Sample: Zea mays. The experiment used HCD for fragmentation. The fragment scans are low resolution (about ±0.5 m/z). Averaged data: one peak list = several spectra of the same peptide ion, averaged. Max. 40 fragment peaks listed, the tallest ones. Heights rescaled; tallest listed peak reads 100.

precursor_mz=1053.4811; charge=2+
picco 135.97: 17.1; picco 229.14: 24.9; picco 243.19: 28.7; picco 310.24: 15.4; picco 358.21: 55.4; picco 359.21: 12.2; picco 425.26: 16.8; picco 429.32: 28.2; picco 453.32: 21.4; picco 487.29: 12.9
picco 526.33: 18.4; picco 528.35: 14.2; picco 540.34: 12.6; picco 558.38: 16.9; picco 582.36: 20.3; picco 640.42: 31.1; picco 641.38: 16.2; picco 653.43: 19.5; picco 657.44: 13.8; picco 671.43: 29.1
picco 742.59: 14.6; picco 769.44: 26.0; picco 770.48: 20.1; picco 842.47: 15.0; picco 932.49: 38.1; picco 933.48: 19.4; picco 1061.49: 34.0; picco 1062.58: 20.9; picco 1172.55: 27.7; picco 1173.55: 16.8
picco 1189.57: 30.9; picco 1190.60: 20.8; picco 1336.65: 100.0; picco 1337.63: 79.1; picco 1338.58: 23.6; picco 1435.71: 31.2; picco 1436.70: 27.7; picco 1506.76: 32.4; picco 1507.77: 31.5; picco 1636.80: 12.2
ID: ELDLEAVFQEYENESYK - near certain
Modified residues: none | Calculated mass: 2104.9477 Da | Share of listed intensity explained: 73% | Bonds covered: 12 of 16 | Stretches of unproven order: E1-L2, L4-E5, E14-S15, Y16-K17
Fragment assignments: 243.19 [b2]; 310.24 [y2]; 358.21 [b3]; 359.21 [b3 isotope]; 453.32 [b4-H2O]; 526.33 [y4]; 582.36 [b5-H2O]; 640.42 [y5]; 641.38 [y5 isotope]; 653.43 [b6-H2O]; 671.43 [b6]; 742.59 [a7]; 769.44 [y6]; 770.48 [b7]; 932.49 [y7]; 933.48 [y7 isotope]; 1061.49 [y8]; 1062.58 [y8 isotope]; 1172.55 [y9-NH3]; 1173.55 [y9-NH3 isotope]; 1189.57 [y9]; 1190.60 [y9 isotope]; 1336.65 [y10]; 1435.71 [y11]; 1436.70 [y11 isotope]; 1506.76 [y12]; 1507.77 [y12 isotope]